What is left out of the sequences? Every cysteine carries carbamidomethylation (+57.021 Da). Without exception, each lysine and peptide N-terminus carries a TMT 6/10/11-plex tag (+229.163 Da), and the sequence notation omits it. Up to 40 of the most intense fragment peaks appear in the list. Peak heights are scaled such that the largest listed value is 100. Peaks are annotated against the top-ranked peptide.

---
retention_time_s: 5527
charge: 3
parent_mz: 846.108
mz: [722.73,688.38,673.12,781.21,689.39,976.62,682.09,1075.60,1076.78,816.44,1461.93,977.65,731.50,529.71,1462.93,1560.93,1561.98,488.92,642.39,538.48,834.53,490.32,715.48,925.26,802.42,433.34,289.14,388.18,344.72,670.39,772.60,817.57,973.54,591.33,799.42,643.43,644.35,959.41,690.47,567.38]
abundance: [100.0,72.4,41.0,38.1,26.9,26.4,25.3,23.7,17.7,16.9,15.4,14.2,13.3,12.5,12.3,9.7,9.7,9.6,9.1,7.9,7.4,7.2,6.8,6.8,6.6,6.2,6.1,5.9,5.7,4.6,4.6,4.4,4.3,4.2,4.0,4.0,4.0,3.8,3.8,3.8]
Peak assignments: y5(2+) at 344.72; y2 at 433.34; y7(2+) at 488.92; y3 at 490.32; y8(2+) at 538.48; b8(2+) at 567.38; y4 at 591.33; b4 at 642.39; b4+i at 643.43; y5-H2O at 670.39; b10-H2O(2+) at 673.12; b10(2+) at 682.09; y5 at 688.38; y5+i at 689.39; b11-H2O(2+) at 722.73; b11(2+) at 731.50; b12(2+) at 781.21; y6-NH3 at 799.42; b5 at 802.42; y6 at 816.44; y6+i at 817.57; b14(2+) at 925.26; y7-NH3 at 959.41; y7 at 976.62; y7+i at 977.65; y8 at 1075.60; y8+i at 1076.78; b11 at 1461.93; b11+i at 1462.93; b12 at 1560.93; b12+i at 1561.98
Plausible peptides:
  TVVLCGNCQTVVCQPTGGK | confident
Formula: C100[13C]8H184N28[15N]2O33S3; Share of listed intensity explained: 91%; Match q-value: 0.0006; Protein: 40S ribosomal protein S27 (PAPYR_833, A0ABQ8UUK6); Location: 56-74; Species: Paratrimastix pyriformis; Neutral mass: 2535.302 Da; Stretches of unproven order: T1-L4, G6-C8, Q9-T10, G18-K19

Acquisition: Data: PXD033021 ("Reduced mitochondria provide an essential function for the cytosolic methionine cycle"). The sample is from Paratrimastix pyriformis. Sample details: material: cells; tmt channels: differential centrifugation subcellular fractions (LOPIT). The proteins were cleaved with trypsin. Note that the data were acquired on Orbitrap Fusion with CID fragmentation. Fragment tolerance: 0.5 m/z.